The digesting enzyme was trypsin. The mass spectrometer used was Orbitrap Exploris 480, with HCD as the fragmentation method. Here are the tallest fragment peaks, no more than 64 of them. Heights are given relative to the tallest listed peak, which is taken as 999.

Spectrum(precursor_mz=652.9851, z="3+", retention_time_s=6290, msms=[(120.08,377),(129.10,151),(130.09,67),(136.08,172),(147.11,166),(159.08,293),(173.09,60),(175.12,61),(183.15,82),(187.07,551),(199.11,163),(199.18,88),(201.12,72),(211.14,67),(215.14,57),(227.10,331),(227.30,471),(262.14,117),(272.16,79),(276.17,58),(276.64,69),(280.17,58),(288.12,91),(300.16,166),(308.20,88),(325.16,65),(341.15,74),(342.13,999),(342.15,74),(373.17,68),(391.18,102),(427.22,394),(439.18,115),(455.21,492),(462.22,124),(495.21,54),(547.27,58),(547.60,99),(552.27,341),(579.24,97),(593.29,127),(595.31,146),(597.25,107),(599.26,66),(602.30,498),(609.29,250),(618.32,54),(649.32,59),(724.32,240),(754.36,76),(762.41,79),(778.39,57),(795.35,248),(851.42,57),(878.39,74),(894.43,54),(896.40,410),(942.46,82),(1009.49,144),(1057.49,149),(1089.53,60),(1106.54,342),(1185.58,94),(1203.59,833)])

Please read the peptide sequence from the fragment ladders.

Neutral mass 1955.933 Da (precursor m/z 652.9851, 3+).

Series: y; read from: C-terminus; start: water plus a proton (19.018):
y1 147.11: +128.09 = K
y2 262.14: +115.03 = D
y3 391.18: +129.04 = E
y4 462.22: +71.04 = A
y5 609.29: +147.07 = F
y6 724.32: +115.03 = D
y7 795.35: +71.03 = A
y8 896.40: +101.05 = T
y9 1009.49: +113.09 = L/I
y10 1106.54: +97.05 = P
y11 1203.59: +97.05 = P
Taking the last y ion from MH+ leaves 753.35 = an unassigned stretch

The b series goes from the N-terminus, and its starting value is a proton (1.007):
b(n) 187.07: +186.06 = a gap consistent with W, or A + D, or E + G
b(n) 300.16: +113.09 = L/I
b(n) 754.36: +454.20 = an unassigned stretch
b(n) 851.42: +97.06 = P

That gives [186.06]L[454.20]PPLTADFAEDK; these steps do not settle the rest. L stands for leucine or isoleucine, which have the same mass.

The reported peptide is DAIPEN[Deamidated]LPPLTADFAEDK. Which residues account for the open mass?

DA weighs 186.064, for the gap of 186.06.
PEN[Deamidated]L weighs 454.206, for the gap of 454.20.
Whole peptide: calculated 1955.936 Da, measured 1955.933.

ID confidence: probable
Peak labels: 342.13: internal PEN[Deamidated], 1203.59: y11, 187.07: b2, 602.30: y11++, 455.21: internal IPEN[Deamidated], 896.40: y8, 120.08: imm. F, 1106.54: y10, 552.27: internal PEN[Deamidated]LP, 227.10: internal PE, 159.08: a2, 609.29: y5, 795.35: y7, 724.32: y6, 300.16: b3, 147.11: y1, 199.11: internal PE-CO, 129.10: y1-H2O, 595.31: internal PPLTAD, 1009.49: y9, 593.29: y11-H2O++, 462.22: y4, 262.14: y2, 391.18: y3, 1185.58: y11-H2O, 288.12: internal TAD, 308.20: internal LPP, 183.15: internal IP-CO, 272.16: a3, 754.36: b7, 878.39: y8-H2O, 373.17: y3-H2O, 130.09: y1-NH3, 211.14: internal IP, 173.09: internal TA, 649.32: internal PEN[Deamidated]LPP, 215.14: internal LT, 851.42: b8